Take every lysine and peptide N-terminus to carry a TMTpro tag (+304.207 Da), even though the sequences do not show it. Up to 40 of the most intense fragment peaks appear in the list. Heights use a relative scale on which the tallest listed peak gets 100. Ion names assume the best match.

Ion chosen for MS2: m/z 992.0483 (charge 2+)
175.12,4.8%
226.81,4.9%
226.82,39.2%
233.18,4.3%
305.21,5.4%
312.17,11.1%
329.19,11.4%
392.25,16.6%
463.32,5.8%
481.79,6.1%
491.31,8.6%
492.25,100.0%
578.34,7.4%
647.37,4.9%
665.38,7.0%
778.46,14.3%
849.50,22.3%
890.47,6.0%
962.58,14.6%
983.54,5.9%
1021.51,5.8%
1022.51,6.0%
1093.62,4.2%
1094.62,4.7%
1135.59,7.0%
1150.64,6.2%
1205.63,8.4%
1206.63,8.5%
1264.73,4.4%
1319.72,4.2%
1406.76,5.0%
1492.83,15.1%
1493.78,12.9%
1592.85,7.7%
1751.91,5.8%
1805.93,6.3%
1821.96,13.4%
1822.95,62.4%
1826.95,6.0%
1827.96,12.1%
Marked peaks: {"175.12": "y1", "305.21": "tag ion", "312.17": "y3-NH3", "329.19": "y3", "392.25": "b1", "463.32": "a2", "491.31": "b2", "492.25": "y4", "578.34": "b3", "647.37": "b4-H2O", "665.38": "b4", "778.46": "b5", "849.50": "b6", "890.47": "y8", "962.58": "b7", "983.54": "precursor-NH3++", "1021.51": "y9", "1022.51": "y9 M+1", "1093.62": "b8", "1094.62": "b8 M+1", "1150.64": "b9", "1205.63": "y11", "1206.63": "y11 M+1"}
Proposed peptides:
  SVSSLAIMGLIDYPGR - secure, 99%
Formula: C82[13C]7H148N20[15N]2O26S | Error: -0.5 ppm | Explained intensity: 57% | Bond coverage: 12 of 15 | Measured neutral mass: 1982.082 Da | Residues whose order the peaks leave open: L10-D12, P14-G15

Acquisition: Enzyme used for proteolysis: trypsin. The mass spectrometer was Orbitrap Fusion Lumos.